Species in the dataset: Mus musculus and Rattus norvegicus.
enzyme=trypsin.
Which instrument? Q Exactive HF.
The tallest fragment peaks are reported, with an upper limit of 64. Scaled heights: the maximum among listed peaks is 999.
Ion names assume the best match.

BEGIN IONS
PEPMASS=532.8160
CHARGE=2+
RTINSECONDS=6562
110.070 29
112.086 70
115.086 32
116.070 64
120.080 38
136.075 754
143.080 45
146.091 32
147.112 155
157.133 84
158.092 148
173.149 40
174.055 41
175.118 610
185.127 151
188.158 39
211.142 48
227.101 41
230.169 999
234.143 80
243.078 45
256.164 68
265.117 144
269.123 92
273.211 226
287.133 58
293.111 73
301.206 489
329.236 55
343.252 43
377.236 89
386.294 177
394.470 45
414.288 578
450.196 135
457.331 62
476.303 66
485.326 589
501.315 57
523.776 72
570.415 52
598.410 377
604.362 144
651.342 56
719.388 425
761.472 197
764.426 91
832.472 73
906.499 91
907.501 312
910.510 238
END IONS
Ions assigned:
112.086: imm R-NH3
136.075: imm Y
157.133: int LA-CO
158.092: y(1)-NH3
175.118: y(1)
185.127: int LA
230.169: intact tag
265.117: int YE-CO
273.211: a(1)
287.133: y(2)-NH3
293.111: int YE
301.206: b(1)
386.294: a(2)
414.288: b(2)
450.196: y(3)-NH3
457.331: a(3)
485.326: b(3)
570.415: a(4)
598.410: b(4)
651.342: y(5)
761.472: b(5)
764.426: y(6)
Peptide call: [TMT6plex]-ALAIYER [0.98]
Mass error: -5.1 ppm | Share of listed intensity explained: 70% | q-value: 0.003 | From protein: Kinesin light chain 4 (Klc4, Q5PQM2) | Protein's organism: Rattus norvegicus | Order not shown by the fragments: none